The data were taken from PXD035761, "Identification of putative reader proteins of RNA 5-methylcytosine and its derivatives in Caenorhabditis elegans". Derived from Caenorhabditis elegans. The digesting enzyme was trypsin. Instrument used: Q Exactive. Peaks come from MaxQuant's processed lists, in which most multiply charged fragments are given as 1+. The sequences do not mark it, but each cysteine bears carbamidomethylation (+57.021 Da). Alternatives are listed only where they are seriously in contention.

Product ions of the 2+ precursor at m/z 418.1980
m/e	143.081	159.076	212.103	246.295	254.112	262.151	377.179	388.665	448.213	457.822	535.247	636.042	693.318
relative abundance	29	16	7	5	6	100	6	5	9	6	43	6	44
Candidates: {"AASASAN(deam)SR": 0.99}
Calculated mass: 834.3832 Da | Explained intensity: 90% | Cleavages seen: 5 of 8 | Organism: Caenorhabditis elegans
Peak annotations:
  262.151 y2
  377.179 y3
  448.213 y4
  535.247 y5
  693.318 y7
  143.081 b2
  212.103 b3-H2O
  159.076 internal AS